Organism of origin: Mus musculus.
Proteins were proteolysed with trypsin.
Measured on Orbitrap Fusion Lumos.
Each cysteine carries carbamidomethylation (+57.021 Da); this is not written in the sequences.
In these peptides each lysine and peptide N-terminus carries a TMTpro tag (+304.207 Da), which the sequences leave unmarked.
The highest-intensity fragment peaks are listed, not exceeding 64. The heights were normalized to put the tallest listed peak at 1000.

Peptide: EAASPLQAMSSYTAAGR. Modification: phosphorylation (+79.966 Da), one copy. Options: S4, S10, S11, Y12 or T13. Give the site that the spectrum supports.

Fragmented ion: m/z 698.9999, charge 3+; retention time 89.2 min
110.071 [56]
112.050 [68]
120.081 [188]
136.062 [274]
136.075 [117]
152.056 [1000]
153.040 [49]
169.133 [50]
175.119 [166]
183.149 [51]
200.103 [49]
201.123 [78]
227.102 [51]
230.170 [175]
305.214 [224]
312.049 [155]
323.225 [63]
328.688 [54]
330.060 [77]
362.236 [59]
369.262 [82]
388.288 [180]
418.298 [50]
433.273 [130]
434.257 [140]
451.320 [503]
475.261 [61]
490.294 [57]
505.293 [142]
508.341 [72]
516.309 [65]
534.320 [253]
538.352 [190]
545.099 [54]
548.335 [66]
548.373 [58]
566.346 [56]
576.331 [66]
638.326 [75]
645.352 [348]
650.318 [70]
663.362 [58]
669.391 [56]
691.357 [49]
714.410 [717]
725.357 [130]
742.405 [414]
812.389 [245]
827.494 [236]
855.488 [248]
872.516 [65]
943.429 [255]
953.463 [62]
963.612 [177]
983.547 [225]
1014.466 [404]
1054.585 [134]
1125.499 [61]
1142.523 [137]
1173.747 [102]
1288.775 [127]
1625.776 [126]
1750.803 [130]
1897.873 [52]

The observation of y8+ at 812.389, y9+ at 943.429 and y10+ at 1014.466 is consistent with S4 and inconsistent with S10. ion(s): y8+ at 812.389, y9+ at 943.429 and y10+ at 1014.466 | fits: S4 | does not fit: S11. Ion(s) y8+ at 812.389, y9+ at 943.429 and y10+ at 1014.466: match for S4, no match for Y12. The peptide is EAAS[Phospho]PLQAMSSYTAAGR; the site is S4.

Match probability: 99%
Peaks accounted for: 742.41 -> b5-H3PO4+; 1014.47 -> y10+; 645.35 -> b4-H3PO4+; 943.43 -> y9+; 855.49 -> b6-H3PO4+; 812.39 -> y8+; 983.55 -> b7-H3PO4+; 305.21 -> intact tag; 175.12 -> y1+; 505.29 -> b2+; 434.26 -> b1+; 1142.52 -> y11+; 1054.59 -> b8-H3PO4+; 725.36 -> y7+; 136.08 -> imm. Y; 638.33 -> y6+; 576.33 -> b3+; 548.34 -> a3+; 953.46 -> b6+; 475.26 -> y5+; 1125.50 -> y11-NH3+; 200.10 -> int(AAG)